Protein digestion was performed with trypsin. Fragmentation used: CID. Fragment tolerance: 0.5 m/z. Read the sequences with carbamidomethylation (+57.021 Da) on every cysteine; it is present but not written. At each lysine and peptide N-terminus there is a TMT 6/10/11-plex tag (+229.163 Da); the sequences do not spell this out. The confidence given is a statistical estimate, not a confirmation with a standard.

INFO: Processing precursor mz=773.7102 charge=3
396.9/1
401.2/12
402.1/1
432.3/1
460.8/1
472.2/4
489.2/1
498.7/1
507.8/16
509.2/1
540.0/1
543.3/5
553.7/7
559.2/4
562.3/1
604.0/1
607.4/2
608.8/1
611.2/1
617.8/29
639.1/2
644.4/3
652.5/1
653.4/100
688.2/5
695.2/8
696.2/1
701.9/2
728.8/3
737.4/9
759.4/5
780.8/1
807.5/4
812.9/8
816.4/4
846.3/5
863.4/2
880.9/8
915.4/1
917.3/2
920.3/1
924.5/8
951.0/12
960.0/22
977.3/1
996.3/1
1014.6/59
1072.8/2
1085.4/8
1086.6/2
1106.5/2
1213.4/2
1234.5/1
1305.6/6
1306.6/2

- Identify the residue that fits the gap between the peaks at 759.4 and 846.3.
  Here the gap is 86.9, a match for serine (S) with its residue mass of 87.0.

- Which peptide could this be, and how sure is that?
  HAAGEPAGGEQAPASAESAPER, confident, 99%

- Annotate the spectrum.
  401.2 = y3 | 472.2 = y4 | 559.2 = y5 | 688.2 = y6 | 759.4 = y7 | 846.3 = y8 | 1014.6 = y10 | 507.8 = y10^2 | 1085.4 = y11 | 543.3 = y11^2 | 1213.4 = y12 | 607.4 = y12^2 | 812.9 = y17^2 | 695.2 = b5 | 863.4 = b7 | 1106.5 = b10 | 553.7 = b10^2 | 617.8 = b11^2 | 1305.6 = b12 | 653.4 = b12^2 | 737.4 = b14^2 | 816.4 = b16^2 | 880.9 = b17^2 | 924.5 = b18^2 | 960.0 = b19^2 | 644.4 = b12-H2O^2 | 807.5 = b16-H2O^2 | 951.0 = b19-H2O^2 | 402.1 = y3 iso1 | 696.2 = b5 iso1 | 1086.6 = y11 iso1 | 1306.6 = b12 iso1

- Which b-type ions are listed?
  b5, b7, b10, b11, b12, b14, b16, b17, b18 and b19.

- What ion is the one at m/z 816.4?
  The peak at m/z 816.4 is assigned to b16^2, which represents the first 16 residues (HAAGEPAGGEQAPASA), charge 2+.

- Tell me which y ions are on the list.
  y3, y4, y5, y6, y7, y8, y10, y11, y12 and y17.